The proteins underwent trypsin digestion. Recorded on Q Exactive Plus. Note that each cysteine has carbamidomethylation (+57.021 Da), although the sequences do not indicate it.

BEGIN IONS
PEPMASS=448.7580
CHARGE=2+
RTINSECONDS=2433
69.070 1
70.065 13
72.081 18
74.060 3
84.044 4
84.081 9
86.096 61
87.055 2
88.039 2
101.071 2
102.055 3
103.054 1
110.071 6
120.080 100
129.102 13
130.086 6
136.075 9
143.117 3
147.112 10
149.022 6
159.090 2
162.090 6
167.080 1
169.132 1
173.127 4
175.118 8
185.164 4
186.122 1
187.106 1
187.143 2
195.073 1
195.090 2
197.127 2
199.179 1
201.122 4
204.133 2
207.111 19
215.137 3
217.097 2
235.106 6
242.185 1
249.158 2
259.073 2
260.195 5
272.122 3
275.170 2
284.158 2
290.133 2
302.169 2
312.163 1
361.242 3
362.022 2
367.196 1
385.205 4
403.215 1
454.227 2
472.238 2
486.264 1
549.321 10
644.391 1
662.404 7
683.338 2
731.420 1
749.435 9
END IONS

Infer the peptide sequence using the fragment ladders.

In neutral form, the 2+ precursor at m/z 448.7580 has a mass of 895.501 Da.

With water plus a proton (19.018) as the starting point, the y ladder from the C-terminus reads:
y1 147.112: +128.094 = K
y2 260.195: +113.083 = L/I
y3 361.242: +101.047 = T
y5 549.321: +188.079 = a gap that could be G + M, or S + T
y6 662.404: +113.083 = L/I
y7 749.435: +87.031 = S
The last y ion falls 147.07 short of MH+, which corresponds to F

Combined: FSL[188.079 Da]TLK. These steps give only the mass of each gap. Mass does not tell L from I, so L stands for either.

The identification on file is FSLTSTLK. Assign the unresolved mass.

The gap of 188.079 is TS, calculated 188.080.
The peptide's calculated mass is 895.501 Da.

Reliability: 99%
Annotated peaks: 147.112 y1, 260.195 y2, 361.242 y3, 549.321 y5, 662.404 y6, 749.435 y7, 235.106 b2, 129.102 y1-H2O, 130.086 y1-NH3, 242.185 y2-H2O, 644.391 y6-H2O, 731.420 y7-H2O, 217.097 b2-H2O, 207.111 a2, 173.127 int. SL-CO, 187.143 int. LT-CO, 197.127 int. LT-H2O, 201.122 int. SL, 215.137 int. LT, 272.122 int. TST-H2O, 284.158 int. SLT-H2O, 290.133 int. TST, 302.169 int. SLT, 403.215 int. LTST, 74.060 immonium T, 84.081 immonium K-NH3, 86.096 immonium L/I, 120.080 immonium F